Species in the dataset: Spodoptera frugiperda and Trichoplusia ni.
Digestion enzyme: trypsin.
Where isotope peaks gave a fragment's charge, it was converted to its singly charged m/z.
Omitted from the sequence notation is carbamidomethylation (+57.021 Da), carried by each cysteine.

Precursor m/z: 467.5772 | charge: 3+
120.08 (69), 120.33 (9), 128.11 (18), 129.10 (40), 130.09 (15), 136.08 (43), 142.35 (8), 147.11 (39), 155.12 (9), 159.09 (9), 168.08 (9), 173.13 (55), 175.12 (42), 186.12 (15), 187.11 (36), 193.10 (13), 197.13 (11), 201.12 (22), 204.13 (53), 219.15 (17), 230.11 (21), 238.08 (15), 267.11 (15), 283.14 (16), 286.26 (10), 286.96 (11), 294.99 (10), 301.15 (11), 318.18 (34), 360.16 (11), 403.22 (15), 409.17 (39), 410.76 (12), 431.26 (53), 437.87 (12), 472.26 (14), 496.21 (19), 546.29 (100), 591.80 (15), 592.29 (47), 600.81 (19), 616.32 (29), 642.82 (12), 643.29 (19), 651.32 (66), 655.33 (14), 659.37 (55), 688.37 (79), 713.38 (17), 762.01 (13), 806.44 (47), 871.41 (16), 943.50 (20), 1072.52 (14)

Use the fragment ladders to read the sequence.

The precursor ion at m/z 467.5772 carries charge 3+, so its neutral mass is 1399.710 Da.

Starting from water plus a proton (19.018), the y series reads from the C-terminus:
y1 147.11: +128.09 = K
y2 204.13: +57.02 = G
y3 318.18: +114.05 = N
y4 431.26: +113.08 = L/I
y5 546.29: +115.03 = possibly D
y6 659.37: +113.08 = L/I
y7 806.44: +147.07 = F
y8 943.50: +137.06 = H
Mass difference, last y ion to MH+: 457.22 = a gap, not read here

Reading, N- to C-terminus: (457.22 Da)HFL(115.03 Da)LNGK (unresolved stretches are given as masses). L is written for L/I.

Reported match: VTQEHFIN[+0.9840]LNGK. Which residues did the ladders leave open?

VTQE weighs 457.217, for the gap of 457.22.
N[+0.9840] weighs 115.027, for the gap of 115.03.
Calculated mass 1399.710 Da; observed 1399.710 Da.

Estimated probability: 98%
Interpreted peaks:
120.08 imm. F
129.10 y(1)-H2O
130.09 y(1)-NH3
147.11 y(1)
173.13 a(2)
186.12 y(2)-H2O
187.11 y(2)-NH3
201.12 b(2)
204.13 y(2)
230.11 int. TQ
267.11 int. EH
301.15 y(3)-NH3
318.18 y(3)
431.26 y(4)
472.26 y(8)^2+
496.21 int. TQEH
546.29 y(5)
591.80 y(10)-H2O^2+
592.29 y(10)-NH3^2+
600.81 y(10)^2+
642.82 y(11)-NH3^2+
651.32 y(11)^2+
659.37 y(6)
806.44 y(7)
943.50 y(8)